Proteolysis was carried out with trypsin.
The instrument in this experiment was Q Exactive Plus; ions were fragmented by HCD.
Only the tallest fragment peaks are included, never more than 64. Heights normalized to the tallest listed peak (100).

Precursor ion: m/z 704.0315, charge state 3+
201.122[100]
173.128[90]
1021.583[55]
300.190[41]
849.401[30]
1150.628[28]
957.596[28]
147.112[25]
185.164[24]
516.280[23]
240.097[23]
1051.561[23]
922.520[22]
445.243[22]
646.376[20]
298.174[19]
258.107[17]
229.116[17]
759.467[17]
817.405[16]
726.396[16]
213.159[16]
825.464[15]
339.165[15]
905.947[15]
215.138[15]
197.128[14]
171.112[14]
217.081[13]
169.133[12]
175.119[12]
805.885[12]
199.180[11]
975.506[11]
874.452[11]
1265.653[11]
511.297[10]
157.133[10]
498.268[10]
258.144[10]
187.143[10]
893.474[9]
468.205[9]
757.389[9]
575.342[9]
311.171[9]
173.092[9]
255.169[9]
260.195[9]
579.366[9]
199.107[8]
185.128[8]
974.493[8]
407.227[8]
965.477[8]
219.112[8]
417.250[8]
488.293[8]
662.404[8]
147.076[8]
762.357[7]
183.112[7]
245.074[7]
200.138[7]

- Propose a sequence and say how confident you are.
  SLVLSSEEDEPVVM(ox)YLRK
Confidence: confident, 99%

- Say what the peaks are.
  147.112 [y1] | 169.133 [int. PV-CO] | 173.128 [a2] | 183.112 [b2-H2O] | 185.164 [int. LV-CO] | 197.128 [int. PV] | 200.138 [y3-NH3(2+)] | 201.122 [b2] | 213.159 [int. LV] | 217.081 [int. SE] | 245.074 [int. ED] | 300.190 [b3] | 511.297 [y8(2+)] | 579.366 [y4] | 726.396 [y5] | 805.885 [y13(2+)] | 817.405 [y14-CH4SO(2+)] | 825.464 [y6] | 849.401 [y14(2+)] | 905.947 [y15(2+)] | 1021.583 [y8] | 1150.628 [y9] | 1265.653 [y10]

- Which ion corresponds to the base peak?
  The peak at m/z 201.122 is the ion b2, which here means the first 2 residues (SL), charge 1+.

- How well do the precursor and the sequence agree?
  Theory gives m/z 704.0294; the error is then +3.0 ppm.

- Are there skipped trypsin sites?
  1, located after R17.